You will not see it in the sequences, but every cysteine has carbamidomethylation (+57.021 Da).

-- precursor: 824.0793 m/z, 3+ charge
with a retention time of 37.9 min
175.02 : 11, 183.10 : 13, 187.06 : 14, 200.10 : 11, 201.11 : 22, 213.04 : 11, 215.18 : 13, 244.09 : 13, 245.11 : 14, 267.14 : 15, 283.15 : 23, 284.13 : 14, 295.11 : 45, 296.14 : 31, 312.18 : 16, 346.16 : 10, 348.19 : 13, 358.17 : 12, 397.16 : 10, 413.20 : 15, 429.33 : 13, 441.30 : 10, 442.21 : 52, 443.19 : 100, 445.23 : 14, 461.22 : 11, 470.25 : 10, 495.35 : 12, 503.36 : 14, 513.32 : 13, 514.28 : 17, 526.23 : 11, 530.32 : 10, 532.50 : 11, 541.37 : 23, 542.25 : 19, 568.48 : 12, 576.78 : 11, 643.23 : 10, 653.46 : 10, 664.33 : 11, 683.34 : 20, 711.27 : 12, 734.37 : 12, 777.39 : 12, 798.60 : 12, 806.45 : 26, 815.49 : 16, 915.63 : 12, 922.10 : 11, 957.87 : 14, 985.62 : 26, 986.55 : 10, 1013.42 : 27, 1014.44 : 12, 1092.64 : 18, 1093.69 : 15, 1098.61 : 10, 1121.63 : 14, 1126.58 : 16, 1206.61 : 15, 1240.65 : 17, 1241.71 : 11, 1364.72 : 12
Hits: {"VTDELAFGVANLNLSQDEIEHR": "99%"}
PTMs: none; Calculated monoisotopic mass: 2469.2136 Da; Precursor mass error: +1.0 ppm; Matched intensity: 26%; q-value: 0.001
What each peak is: 175.02 -> y1, 183.10 -> b2-H2O, 201.11 -> b2, 295.11 -> y2-NH3, 312.18 -> y2, 441.30 -> y3, 445.23 -> b4, 530.32 -> a5, 683.34 -> y5, 734.37 -> y12++, 815.49 -> b8-H2O, 1013.42 -> y8, 1014.44 -> y8 13C, 1126.58 -> y9, 1240.65 -> y10, 1241.71 -> y10 13C

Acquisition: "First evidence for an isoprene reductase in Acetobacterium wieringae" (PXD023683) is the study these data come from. Conditions of this sample: organism: enrichment culture (Acetobacterium wieringae and Comamonas sp.); material: cells; medium: H2/bicarbonate minimal medium; treatment: isoprene; time: 10 days. enzyme=trypsin. Instrument used: Orbitrap Fusion Lumos. Fragmentation used: HCD. The fragment scans are low resolution (about ±0.5 m/z).